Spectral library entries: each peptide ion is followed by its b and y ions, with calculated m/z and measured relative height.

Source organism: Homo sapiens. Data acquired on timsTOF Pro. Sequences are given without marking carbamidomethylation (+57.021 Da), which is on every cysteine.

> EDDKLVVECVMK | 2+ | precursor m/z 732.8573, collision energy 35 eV
278.153 28 y2
360.104 24 b3
488.199 51 b4
537.252 76 y4
601.283 100 b5
666.295 74 y5
700.351 23 b6
765.363 52 y6
799.420 20 b7
864.432 38 y7
928.462 39 b8
977.516 81 y8
1105.611 26 y9
1187.561 71 b10
1318.602 37 b11

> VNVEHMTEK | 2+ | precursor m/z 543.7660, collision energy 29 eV
214.119 58 b2
313.187 56 b3
377.203 40 y3
508.244 14 y4
579.289 12 b5
645.302 85 y5
710.329 49 b6
774.345 79 y6
873.413 100 y7
940.419 36 b8
987.456 72 y8

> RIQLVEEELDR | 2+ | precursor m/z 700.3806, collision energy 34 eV
270.192 74 b2
398.251 20 b3
403.230 33 y3
532.273 73 y4
610.404 38 b5
661.315 53 y5
739.446 19 b6
790.358 35 y6
868.489 44 b7
889.426 9 y7
997.531 30 b8
1110.615 35 b9
1130.569 22 y9
1225.642 100 b10
1243.653 53 y10

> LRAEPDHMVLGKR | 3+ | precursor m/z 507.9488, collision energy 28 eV
360.235 88 y3
410.209 65 b7++
420.747 69 y7++
470.272 100 b4
473.319 94 y4
526.787 25 y9++
572.388 36 y5
674.364 44 b12++
682.352 54 b6
703.428 83 y6
819.411 30 b7

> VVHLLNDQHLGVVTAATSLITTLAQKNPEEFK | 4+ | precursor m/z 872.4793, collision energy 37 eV
460.253 93 b8++
528.783 64 b9++
585.325 100 b10++
613.836 48 b11++
663.370 27 b12++
763.362 35 y6
763.428 25 b14++
910.494 34 y16++
981.531 22 y18++
1032.055 72 y19++
1081.589 55 y20++
1159.634 83 y22++
1216.176 45 y23++
1304.684 43 y11

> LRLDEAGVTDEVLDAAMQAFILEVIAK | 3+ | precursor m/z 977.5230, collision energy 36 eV
331.234 28 y3
559.345 17 y5
600.299 83 b11++
649.833 30 b12++
672.429 67 y6
706.375 67 b13++
755.405 34 b7
763.888 55 b14++
785.513 75 y7
799.407 77 b15++
834.926 98 b16++
932.582 81 y8
964.475 36 b18++
999.994 83 b19++
1003.619 33 y9
1130.070 16 b21++
1131.677 69 y10
1251.133 72 b23++
1262.718 17 y11
1298.659 16 b12
1300.667 100 b24++
1333.755 14 y12
1411.743 77 b13
1597.807 31 b15

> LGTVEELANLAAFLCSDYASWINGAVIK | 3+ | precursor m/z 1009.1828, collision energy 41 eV
260.197 27 y2
272.160 27 b3
359.265 31 y3
371.229 8 b4
450.769 32 y8++
487.324 43 y5
494.285 34 y9++
500.271 6 b5
529.803 29 y10++
601.367 64 y6
629.314 15 b6
714.451 95 y7
742.398 6 b7
792.380 38 y14++
813.435 33 b8
848.922 40 y15++
900.530 45 y8
922.456 27 y16++
927.478 15 b9
957.975 15 y17++
987.562 71 y9
993.493 32 y18++
1040.562 50 b10
1058.599 100 y10
1111.599 20 b11
1182.636 45 b12
1221.663 52 y11
1329.705 59 b13
1336.690 14 y12
1423.722 38 y13
1442.789 13 b14
1583.752 11 y14
1602.820 17 b15
1696.836 29 y15